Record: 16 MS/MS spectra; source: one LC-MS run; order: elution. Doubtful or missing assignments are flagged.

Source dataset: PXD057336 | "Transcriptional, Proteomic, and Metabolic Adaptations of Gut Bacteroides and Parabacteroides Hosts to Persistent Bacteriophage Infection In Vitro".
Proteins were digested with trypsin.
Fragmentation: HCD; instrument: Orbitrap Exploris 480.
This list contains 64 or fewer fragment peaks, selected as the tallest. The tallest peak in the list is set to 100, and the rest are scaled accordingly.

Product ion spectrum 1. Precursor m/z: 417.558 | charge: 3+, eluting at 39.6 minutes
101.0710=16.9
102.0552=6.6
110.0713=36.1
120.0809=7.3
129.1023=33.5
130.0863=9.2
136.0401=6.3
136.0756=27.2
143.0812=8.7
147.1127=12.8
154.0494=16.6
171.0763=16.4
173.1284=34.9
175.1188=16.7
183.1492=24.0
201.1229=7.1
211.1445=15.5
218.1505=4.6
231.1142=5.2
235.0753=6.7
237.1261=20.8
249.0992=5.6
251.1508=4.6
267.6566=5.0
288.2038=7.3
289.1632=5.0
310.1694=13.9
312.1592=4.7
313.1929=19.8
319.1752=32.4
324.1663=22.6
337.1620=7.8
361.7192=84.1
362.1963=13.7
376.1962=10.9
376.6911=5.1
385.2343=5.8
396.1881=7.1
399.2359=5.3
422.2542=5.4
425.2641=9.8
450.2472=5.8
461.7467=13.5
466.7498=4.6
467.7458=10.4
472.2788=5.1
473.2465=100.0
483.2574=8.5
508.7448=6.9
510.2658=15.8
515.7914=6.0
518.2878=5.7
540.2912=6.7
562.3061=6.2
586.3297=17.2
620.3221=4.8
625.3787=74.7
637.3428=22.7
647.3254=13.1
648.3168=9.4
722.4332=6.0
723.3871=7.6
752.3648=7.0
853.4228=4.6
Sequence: QSLAQHLPSGGR
Reliability: secure
Peaks accounted for:
175.1188 → y(1)
289.1632 → y(3)
376.1962 → y(4)
473.2465 → y(5)
237.1261 → y(5)^2
586.3297 → y(6)
723.3871 → y(7)
362.1963 → y(7)^2
461.7467 → y(9)^2
518.2878 → y(10)^2
510.2658 → b(10)^2
312.1592 → b(3)-NH3
647.3254 → b(6)-H2O
648.3168 → b(6)-NH3
324.1663 → b(6)-H2O^2
101.0710 → a(1)
337.1620 → internal AQH
450.2472 → internal LAQH
110.0713 → Imm-H
Probable second peptide in the scan: SM[+15.9949]YTDPDHLR [z=3] - b(2) 235.0753, y(2) 288.2038, y(3) 425.2641, y(4) 540.2912, y(5) 637.3428, y(6) 752.3648

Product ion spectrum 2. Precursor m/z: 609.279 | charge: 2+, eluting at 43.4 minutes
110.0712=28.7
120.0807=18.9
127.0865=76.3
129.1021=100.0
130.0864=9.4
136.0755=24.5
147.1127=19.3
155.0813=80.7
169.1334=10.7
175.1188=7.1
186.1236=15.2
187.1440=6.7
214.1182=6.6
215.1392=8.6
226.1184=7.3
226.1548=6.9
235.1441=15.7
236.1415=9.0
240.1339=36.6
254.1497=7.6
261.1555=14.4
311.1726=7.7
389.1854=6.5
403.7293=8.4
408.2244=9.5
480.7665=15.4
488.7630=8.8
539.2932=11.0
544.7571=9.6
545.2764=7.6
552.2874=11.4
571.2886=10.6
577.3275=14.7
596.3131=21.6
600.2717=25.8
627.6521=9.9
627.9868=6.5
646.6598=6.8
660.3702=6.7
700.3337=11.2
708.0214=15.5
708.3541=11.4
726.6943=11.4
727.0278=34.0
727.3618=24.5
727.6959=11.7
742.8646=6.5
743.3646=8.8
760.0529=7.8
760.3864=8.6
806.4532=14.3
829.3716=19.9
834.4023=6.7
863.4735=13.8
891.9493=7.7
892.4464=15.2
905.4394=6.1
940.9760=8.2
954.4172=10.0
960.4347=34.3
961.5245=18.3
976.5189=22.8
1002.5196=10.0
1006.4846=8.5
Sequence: EKMEEYFNK
Reliability: secure
Peaks accounted for:
147.1127 → y(1)
261.1555 → y(2)
408.2244 → y(3)
571.2886 → y(4)
700.3337 → y(5)
829.3716 → y(6)
544.7571 → y(8)^2
389.1854 → b(3)
129.1021 → y(1)-H2O
130.0864 → y(1)-NH3
240.1339 → b(2)-H2O
600.2717 → parent-H2O^2
120.0807 → Imm-F
136.0755 → Imm-Y

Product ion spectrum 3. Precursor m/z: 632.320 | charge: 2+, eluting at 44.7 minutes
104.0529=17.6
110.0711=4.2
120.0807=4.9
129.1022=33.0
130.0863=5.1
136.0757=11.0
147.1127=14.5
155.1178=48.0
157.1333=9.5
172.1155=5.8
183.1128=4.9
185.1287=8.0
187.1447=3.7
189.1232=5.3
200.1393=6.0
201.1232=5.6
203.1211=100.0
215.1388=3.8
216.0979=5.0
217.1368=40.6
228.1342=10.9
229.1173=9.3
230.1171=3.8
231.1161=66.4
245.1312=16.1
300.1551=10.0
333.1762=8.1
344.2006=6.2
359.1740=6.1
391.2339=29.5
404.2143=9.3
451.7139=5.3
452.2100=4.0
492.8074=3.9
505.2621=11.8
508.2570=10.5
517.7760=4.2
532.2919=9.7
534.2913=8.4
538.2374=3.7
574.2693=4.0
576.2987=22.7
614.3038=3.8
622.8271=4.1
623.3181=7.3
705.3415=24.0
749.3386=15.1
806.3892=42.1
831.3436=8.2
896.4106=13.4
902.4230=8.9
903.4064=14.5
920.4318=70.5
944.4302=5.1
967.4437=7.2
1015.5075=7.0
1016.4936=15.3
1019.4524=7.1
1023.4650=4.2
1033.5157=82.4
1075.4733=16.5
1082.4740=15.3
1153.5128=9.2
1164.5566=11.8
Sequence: VMLNTEATAGEK
Reliability: probable
Peaks accounted for:
147.1127 → y(1)
333.1762 → y(3)
404.2143 → y(4)
505.2621 → y(5)
576.2987 → y(6)
705.3415 → y(7)
806.3892 → y(8)
920.4318 → y(9)
1033.5157 → y(10)
1164.5566 → y(11)
231.1161 → b(2)
344.2006 → b(3)
129.1022 → y(1)-H2O
130.0863 → y(1)-NH3
902.4230 → y(9)-H2O
903.4064 → y(9)-NH3
451.7139 → y(9)-H2O^2
452.2100 → y(9)-NH3^2
1015.5075 → y(10)-H2O
1016.4936 → y(10)-NH3
508.2570 → y(10)-H2O^2
574.2693 → y(11)-NH3^2
203.1211 → a(2)
200.1393 → internal LN-CO
216.0979 → internal NT
217.1368 → internal ML-CO
228.1342 → internal LN
245.1312 → internal ML
359.1740 → internal MLN
104.0529 → Imm-M

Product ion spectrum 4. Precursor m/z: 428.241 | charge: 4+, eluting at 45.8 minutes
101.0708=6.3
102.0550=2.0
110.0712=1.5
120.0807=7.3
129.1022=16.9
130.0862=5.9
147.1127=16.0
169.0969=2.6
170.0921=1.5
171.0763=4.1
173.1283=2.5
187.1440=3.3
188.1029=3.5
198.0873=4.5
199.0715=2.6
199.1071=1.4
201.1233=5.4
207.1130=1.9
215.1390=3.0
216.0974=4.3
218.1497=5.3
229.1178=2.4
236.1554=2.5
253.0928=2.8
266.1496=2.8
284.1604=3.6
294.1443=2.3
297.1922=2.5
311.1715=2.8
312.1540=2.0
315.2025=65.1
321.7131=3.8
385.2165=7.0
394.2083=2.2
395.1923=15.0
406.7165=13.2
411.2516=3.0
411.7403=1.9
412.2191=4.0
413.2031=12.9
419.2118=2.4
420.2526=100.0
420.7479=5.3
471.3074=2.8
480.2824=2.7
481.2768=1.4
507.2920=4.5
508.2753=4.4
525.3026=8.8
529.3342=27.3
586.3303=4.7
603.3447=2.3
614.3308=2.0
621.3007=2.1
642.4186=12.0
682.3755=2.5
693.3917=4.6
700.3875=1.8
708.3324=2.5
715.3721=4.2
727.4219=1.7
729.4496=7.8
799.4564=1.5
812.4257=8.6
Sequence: VEEIKTVVPEDARPK
Reliability: secure
Peaks accounted for:
147.1127 → y(1)
471.3074 → y(4)
236.1554 → y(4)^2
586.3303 → y(5)
715.3721 → y(6)
812.4257 → y(7)
406.7165 → y(7)^2
229.1178 → b(2)
700.3875 → b(6)
799.4564 → b(7)
129.1022 → y(1)-H2O
130.0862 → y(1)-NH3
682.3755 → b(6)-H2O
201.1233 → a(2)
102.0550 → Imm-E

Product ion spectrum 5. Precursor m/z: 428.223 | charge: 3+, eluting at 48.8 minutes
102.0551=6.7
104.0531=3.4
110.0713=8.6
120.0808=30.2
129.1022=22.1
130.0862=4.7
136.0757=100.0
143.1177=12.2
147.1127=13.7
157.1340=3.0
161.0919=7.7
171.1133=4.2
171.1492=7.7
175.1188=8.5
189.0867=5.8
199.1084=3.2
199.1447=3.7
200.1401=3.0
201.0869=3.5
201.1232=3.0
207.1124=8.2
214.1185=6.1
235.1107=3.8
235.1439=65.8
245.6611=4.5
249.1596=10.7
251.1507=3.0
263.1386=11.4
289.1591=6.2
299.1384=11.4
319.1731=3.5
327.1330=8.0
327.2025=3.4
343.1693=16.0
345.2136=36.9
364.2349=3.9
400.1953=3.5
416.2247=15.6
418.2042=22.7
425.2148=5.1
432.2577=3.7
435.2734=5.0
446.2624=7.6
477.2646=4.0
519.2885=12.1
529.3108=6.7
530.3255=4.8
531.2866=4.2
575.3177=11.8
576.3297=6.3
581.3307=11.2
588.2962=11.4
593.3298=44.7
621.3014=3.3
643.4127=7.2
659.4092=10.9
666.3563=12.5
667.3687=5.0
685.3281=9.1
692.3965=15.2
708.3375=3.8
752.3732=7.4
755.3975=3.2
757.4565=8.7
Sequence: LLHAMEGIENR
Reliability: probable
Peaks accounted for:
175.1188 → y(1)
289.1591 → y(2)
418.2042 → y(3)
531.2866 → y(4)
364.2349 → b(3)
435.2734 → b(4)
752.3732 → b(7)
400.1953 → y(3)-H2O
102.0551 → Imm-E
104.0531 → Imm-M
110.0713 → Imm-H
Probable second peptide in the scan: YVFTPTK [z=2] - y(1) 147.1127, b(2) 263.1386, y(3) 345.2136, y(4) 446.2624, y(5) 593.3298, y(6) 692.3965

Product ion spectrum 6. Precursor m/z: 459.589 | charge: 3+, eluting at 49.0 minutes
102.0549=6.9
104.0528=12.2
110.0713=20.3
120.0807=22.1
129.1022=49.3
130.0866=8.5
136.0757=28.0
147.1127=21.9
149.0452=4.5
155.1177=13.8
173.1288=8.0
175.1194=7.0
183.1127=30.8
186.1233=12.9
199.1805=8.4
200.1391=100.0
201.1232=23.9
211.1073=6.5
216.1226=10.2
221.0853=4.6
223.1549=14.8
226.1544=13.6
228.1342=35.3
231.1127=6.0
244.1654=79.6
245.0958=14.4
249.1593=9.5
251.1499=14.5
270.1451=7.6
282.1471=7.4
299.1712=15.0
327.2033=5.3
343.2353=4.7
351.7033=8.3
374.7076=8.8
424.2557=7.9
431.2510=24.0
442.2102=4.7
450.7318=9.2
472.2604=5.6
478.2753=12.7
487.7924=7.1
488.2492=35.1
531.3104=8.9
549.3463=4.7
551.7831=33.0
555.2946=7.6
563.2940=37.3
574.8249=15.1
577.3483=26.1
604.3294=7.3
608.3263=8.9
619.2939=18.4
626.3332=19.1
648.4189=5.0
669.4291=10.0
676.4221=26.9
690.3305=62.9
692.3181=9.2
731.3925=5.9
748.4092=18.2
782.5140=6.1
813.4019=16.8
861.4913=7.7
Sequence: EVSSILGKPQYR
Reliability: secure
Peaks accounted for:
175.1194 → y(1)
563.2940 → y(4)
282.1471 → y(4)^2
748.4092 → y(6)
374.7076 → y(6)^2
861.4913 → y(7)
431.2510 → y(7)^2
487.7924 → y(8)^2
531.3104 → y(9)^2
574.8249 → y(10)^2
731.3925 → y(6)-NH3
211.1073 → b(2)-H2O
102.0549 → a(1)
201.1232 → a(2)
136.0757 → Imm-Y
Probable second peptide in the scan: HINLVVPK [z=2] - y(1) 147.1127, y(2) 244.1654, b(2) 251.1499, y(3) 343.2353, b(4) 478.2753, b(5) 577.3483, y(6) 669.4291, y(7) 782.5140

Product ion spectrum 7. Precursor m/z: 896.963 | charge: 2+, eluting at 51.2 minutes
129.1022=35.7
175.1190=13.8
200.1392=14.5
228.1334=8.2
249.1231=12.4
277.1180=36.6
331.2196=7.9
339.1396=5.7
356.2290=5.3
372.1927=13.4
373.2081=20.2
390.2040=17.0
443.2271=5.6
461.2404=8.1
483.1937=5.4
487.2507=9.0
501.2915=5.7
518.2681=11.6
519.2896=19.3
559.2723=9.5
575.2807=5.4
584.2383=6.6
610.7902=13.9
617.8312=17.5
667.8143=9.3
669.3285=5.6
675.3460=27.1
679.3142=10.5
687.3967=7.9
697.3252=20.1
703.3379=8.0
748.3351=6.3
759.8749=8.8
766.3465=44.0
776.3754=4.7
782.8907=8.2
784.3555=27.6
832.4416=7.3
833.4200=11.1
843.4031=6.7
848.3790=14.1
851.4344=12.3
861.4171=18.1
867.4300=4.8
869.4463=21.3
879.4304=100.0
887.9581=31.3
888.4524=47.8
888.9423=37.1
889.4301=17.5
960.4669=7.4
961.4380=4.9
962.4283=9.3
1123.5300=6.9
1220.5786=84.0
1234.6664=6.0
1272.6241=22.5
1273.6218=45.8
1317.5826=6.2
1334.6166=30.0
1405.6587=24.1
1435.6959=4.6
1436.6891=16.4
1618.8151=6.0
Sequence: KLSDDEYQIIAGERR
Reliability: probable
Peaks accounted for:
175.1190 → y(1)
331.2196 → y(2)
1234.6664 → y(10)
617.8312 → y(10)^2
675.3460 → y(11)^2
776.3754 → y(13)^2
559.2723 → b(5)
1618.8151 → b(14)
961.4380 → b(8)-H2O
887.9581 → parent-H2O^2
888.4524 → parent-NH3^2
Probable second peptide in the scan: EFIANPYNDETKPEK [z=2] - b(2) 277.1180, y(3) 373.2081, b(3) 390.2040, b(4) 461.2404, b(5) 575.2807, y(8) 960.4669, y(9) 1123.5300, y(10) 1220.5786, y(11) 1334.6166, y(12) 1405.6587

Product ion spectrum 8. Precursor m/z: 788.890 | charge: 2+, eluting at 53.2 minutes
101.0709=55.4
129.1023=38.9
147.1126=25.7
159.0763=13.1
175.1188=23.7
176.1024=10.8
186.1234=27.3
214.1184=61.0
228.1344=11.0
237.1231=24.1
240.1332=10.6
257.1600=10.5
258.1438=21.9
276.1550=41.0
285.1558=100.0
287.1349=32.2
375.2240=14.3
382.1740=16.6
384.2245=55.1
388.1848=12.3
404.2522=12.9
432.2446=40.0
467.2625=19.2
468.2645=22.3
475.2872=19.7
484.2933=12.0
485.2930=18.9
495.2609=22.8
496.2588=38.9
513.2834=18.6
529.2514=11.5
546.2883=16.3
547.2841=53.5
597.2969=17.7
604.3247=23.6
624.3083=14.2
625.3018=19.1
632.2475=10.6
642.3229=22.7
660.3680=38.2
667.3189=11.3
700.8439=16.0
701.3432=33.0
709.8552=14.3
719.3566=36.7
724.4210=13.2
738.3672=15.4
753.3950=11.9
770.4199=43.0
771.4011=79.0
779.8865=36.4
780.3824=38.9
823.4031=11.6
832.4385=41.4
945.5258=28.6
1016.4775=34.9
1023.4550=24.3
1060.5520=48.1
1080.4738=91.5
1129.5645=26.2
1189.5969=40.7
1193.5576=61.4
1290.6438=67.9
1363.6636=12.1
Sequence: NVAVIGGGNTAM[+15.9949]DSVR
Reliability: probable
Peaks accounted for:
175.1188 → y(1)
1023.4550 → y(10)
1080.4738 → y(11)
1193.5576 → y(12)
1363.6636 → y(14)
214.1184 → b(2)
285.1558 → b(3)
384.2245 → b(4)
1016.4775 → y(11)-CH4SO
1129.5645 → y(12)-CH4SO
186.1234 → a(2)
257.1600 → a(3)
779.8865 → parent-H2O^2
780.3824 → parent-NH3^2
228.1344 → internal IGG
287.1349 → internal NTA

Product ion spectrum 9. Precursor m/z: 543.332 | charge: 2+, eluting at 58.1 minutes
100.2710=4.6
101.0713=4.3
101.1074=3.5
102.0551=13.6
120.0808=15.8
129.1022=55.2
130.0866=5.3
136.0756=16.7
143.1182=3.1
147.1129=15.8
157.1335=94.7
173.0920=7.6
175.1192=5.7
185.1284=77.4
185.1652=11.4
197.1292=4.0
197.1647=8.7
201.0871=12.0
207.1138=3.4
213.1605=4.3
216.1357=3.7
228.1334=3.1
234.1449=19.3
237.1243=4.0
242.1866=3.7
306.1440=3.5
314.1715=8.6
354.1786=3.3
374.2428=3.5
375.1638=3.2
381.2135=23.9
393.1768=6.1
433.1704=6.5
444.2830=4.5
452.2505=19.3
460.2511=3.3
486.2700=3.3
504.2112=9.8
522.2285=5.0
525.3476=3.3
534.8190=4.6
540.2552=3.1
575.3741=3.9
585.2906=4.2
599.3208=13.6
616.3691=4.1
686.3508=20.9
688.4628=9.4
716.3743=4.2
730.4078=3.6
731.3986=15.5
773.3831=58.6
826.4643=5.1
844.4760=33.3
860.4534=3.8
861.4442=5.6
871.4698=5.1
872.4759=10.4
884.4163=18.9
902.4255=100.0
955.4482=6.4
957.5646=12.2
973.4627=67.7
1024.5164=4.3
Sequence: KILDELNIK
Reliability: probable
Peaks accounted for:
147.1129 → y(1)
374.2428 → y(3)
616.3691 → y(5)
731.3986 → y(6)
844.4760 → y(7)
957.5646 → y(8)
242.1866 → b(2)
826.4643 → b(7)
129.1022 → y(1)-H2O
130.0866 → y(1)-NH3
101.1074 → a(1)
534.8190 → parent-NH3^2
102.0551 → Imm-E
Probable second peptide in the scan: LAESSFAFSK [z=2] - b(2) 185.1284, y(2) 234.1449, b(3) 314.1715, y(3) 381.2135, y(4) 452.2505, y(5) 599.3208, y(6) 686.3508, y(7) 773.3831, y(8) 902.4255, y(9) 973.4627

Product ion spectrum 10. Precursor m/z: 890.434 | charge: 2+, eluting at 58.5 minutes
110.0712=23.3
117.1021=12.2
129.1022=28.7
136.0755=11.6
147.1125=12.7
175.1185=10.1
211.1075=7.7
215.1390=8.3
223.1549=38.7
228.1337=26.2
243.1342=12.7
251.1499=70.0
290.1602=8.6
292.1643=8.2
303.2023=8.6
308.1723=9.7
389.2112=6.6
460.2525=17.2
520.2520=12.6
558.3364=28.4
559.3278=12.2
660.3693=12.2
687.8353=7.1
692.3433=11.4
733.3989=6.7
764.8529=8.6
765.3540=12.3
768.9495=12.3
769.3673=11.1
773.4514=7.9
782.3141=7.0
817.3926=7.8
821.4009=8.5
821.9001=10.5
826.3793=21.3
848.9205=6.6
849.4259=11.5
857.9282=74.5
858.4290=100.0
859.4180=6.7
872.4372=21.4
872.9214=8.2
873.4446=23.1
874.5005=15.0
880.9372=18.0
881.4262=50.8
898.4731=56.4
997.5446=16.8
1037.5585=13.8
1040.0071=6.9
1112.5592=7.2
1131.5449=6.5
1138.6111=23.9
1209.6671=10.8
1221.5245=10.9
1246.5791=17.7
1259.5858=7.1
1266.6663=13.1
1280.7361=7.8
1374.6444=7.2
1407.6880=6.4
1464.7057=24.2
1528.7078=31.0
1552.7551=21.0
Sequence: HLGPDM[+15.9949]DVPAGDIGVGGR as its M+1 isotope
Reliability: probable
Peaks accounted for:
175.1185 → y(1)
558.3364 → y(6)
898.4731 → y(10)
997.5446 → y(11)
1112.5592 → y(12)
1374.6444 → y(14)
1528.7078 → y(16)
764.8529 → y(16)^2
821.4009 → y(17)^2
251.1499 → b(2)
308.1723 → b(3)
520.2520 → b(5)
782.3141 → b(7)
1221.5245 → b(12)
1407.6880 → y(15)-CH4SO
1464.7057 → y(16)-CH4SO
290.1602 → b(3)-H2O
765.3540 → b(16)-H2O^2
223.1549 → a(2)
857.9282 → parent-CH4SO^2
881.4262 → parent-NH3^2
110.0712 → Imm-H
821.9001 → y(17)^2 isotope
858.4290 → parent-CH4SO^2 isotope
Probable second peptide in the scan: VQGNDGATYTLTVAANGK [z=2] - y(1) 147.1125, b(2) 228.1337, y(5) 460.2525, y(7) 660.3693, y(8) 773.4514, y(9) 874.5005, y(10) 1037.5585, y(11) 1138.6111, y(13) 1266.6663, y(16) 1552.7551

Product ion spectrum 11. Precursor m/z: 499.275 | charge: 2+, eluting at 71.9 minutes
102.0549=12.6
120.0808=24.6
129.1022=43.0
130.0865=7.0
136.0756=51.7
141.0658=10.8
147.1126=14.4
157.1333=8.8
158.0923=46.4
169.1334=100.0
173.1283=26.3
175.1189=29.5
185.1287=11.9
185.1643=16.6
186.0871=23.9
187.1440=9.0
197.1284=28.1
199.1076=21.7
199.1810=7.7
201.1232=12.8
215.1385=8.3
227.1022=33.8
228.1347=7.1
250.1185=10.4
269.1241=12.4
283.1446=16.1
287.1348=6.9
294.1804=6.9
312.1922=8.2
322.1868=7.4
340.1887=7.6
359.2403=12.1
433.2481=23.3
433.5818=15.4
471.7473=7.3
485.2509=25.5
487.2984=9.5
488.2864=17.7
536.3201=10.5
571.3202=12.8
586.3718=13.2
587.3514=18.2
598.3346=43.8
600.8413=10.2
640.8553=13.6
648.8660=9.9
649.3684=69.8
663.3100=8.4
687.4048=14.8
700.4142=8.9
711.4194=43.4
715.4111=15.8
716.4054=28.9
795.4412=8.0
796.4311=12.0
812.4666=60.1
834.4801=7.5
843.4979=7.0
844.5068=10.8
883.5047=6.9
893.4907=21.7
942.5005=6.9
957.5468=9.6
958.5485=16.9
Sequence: NATLLYFR
Reliability: secure
Peaks accounted for:
175.1189 → y(1)
322.1868 → y(2)
485.2509 → y(3)
598.3346 → y(4)
711.4194 → y(5)
812.4666 → y(6)
883.5047 → y(7)
186.0871 → b(2)
287.1348 → b(3)
795.4412 → y(6)-NH3
433.2481 → y(7)-H2O^2
269.1241 → b(3)-H2O
158.0923 → a(2)
120.0808 → Imm-F
136.0756 → Imm-Y

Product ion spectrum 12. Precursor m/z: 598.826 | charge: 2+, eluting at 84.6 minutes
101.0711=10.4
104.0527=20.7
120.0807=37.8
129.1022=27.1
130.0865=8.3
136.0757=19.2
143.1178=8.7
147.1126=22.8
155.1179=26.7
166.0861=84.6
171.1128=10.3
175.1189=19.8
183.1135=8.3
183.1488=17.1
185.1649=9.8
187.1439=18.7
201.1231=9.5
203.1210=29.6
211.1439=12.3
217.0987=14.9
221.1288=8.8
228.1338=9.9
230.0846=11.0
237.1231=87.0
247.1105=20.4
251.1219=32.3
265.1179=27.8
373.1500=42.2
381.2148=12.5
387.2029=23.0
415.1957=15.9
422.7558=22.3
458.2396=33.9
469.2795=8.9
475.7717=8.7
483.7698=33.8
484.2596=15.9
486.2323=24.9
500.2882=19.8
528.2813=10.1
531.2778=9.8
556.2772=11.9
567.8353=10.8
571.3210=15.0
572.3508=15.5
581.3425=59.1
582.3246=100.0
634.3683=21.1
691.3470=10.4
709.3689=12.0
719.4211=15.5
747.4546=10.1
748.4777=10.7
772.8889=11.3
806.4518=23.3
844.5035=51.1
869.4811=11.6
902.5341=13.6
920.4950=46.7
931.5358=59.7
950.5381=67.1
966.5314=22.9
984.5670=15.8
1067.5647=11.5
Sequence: VM[+15.9949]PTTMLFIK
Reliability: uncertain
Next best: VMPTTM[+15.9949]LFIK (outside chance); TYSPLNVVFR as its M+1 isotope (outside chance)
Peaks accounted for, assuming the first:
147.1126 → y(1)
950.5381 → y(8)
475.7717 → y(8)^2
247.1105 → b(2)
129.1022 → y(1)-H2O
130.0865 → y(1)-NH3
634.3683 → y(5)-NH3
183.1135 → b(2)-CH4SO
381.2148 → b(4)-CH4SO
104.0527 → Imm-M
120.0807 → Imm-F
Probable second peptide in the scan: MFNSFGNILR [z=2] - y(1) 175.1189, y(5) 572.3508, y(6) 719.4211, y(7) 806.4518, y(8) 920.4950, y(9) 1067.5647

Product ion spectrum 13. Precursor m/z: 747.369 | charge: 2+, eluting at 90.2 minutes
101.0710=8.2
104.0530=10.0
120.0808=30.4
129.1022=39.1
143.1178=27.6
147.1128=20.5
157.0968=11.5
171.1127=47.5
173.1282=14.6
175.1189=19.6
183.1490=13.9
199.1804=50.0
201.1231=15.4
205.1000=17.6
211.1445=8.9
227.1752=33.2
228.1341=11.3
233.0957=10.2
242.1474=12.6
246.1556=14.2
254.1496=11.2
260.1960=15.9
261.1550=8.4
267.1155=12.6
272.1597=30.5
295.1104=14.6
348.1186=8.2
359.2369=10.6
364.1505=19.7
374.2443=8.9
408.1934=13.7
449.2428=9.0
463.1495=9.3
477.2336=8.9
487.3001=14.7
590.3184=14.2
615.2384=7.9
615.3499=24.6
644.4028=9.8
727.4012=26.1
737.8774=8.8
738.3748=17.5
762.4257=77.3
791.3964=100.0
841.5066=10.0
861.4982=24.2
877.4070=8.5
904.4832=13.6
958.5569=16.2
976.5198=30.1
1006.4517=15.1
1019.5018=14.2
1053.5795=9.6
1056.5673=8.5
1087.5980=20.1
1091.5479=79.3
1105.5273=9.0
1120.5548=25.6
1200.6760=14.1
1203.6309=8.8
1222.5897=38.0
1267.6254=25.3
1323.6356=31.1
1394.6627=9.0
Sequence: VATMDDVFQQLAR
Reliability: probable
Peaks accounted for:
175.1189 → y(1)
246.1556 → y(2)
359.2369 → y(3)
487.3001 → y(4)
762.4257 → y(6)
861.4982 → y(7)
976.5198 → y(8)
1091.5479 → y(9)
1222.5897 → y(10)
1323.6356 → y(11)
1394.6627 → y(12)
171.1127 → b(2)
272.1597 → b(3)
254.1496 → b(3)-H2O
615.2384 → b(6)-H2O
143.1178 → a(2)
738.3748 → parent-H2O^2
205.1000 → internal TM-CO
233.0957 → internal TM
242.1474 → internal QL
463.1495 → internal TMDD
101.0710 → Imm-Q
104.0530 → Imm-M
120.0808 → Imm-F
Probable second peptide in the scan: ILFTDIPSAEM[+15.9949]IK [z=2] - y(1) 147.1128, b(2) 227.1752, y(2) 260.1960, b(3) 374.2443, b(5) 590.3184, y(7) 791.3964, y(8) 904.4832, y(9) 1019.5018, y(10) 1120.5548, y(11) 1267.6254

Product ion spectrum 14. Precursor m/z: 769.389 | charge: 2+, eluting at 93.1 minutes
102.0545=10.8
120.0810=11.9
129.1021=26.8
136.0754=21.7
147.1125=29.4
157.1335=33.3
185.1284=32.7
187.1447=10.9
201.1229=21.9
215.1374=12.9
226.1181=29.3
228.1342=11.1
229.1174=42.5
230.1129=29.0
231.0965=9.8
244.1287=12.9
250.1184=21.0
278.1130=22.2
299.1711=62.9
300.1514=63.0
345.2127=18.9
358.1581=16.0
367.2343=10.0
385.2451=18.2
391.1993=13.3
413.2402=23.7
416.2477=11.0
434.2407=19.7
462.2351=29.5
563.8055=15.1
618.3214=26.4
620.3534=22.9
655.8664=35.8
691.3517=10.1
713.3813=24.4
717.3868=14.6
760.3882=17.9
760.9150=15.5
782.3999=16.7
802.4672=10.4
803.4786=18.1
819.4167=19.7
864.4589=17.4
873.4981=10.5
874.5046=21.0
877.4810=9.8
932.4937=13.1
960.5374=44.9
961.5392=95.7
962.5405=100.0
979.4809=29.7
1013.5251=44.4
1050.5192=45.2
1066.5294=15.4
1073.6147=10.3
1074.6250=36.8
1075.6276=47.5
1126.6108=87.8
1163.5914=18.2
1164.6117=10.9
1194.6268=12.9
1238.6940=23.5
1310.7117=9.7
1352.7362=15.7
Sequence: ATAMLADFVGADLSR
Reliability: probable
Peaks accounted for:
618.3214 → y(6)
717.3868 → y(7)
864.4589 → y(8)
979.4809 → y(9)
1050.5192 → y(10)
244.1287 → b(3)
226.1181 → b(3)-H2O
760.3882 → parent-H2O^2
120.0810 → Imm-F
Probable second peptide in the scan: ALNYISAAEAASLIK [z=2] - y(1) 147.1125, b(2) 185.1284, b(3) 299.1711, b(4) 462.2351, y(8) 802.4672, y(9) 873.4981, y(10) 960.5374, y(11) 1073.6147

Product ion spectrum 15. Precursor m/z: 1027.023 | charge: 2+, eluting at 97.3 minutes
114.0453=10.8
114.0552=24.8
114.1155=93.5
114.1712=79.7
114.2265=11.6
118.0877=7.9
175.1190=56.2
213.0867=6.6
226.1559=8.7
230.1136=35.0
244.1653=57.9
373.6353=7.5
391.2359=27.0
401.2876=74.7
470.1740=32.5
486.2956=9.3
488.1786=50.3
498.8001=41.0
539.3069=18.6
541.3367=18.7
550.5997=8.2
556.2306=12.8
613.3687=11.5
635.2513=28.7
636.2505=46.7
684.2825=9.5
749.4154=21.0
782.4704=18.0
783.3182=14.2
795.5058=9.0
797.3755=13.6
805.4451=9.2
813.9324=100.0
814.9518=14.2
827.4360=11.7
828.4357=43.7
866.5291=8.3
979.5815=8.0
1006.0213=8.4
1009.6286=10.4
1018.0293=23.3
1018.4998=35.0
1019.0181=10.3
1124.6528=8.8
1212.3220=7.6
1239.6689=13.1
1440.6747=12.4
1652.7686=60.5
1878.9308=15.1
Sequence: [-17.0265]-QLSDEQLMEAGVRPDLIR
Reliability: probable
Peaks accounted for:
175.1190 → y(1)
401.2876 → y(3)
613.3687 → y(5)
498.8001 → y(9)^2
749.4154 → y(13)^2
813.9324 → y(14)^2
556.2306 → b(5)
684.2825 → b(6)
797.3755 → b(7)
1440.6747 → b(13)
1652.7686 → b(15)
1878.9308 → b(17)
979.5815 → y(9)-NH3
1239.6689 → y(11)-NH3
1018.0293 → parent-H2O^2
1018.4998 → parent-NH3^2
213.0867 → internal PD

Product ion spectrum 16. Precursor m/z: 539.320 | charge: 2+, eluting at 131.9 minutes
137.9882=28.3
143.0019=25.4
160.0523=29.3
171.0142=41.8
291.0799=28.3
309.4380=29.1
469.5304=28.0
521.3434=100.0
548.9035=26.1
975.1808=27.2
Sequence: [+42.0106]-TQIATKFVK
Reliability: uncertain
Peaks accounted for:
521.3434 → y(4)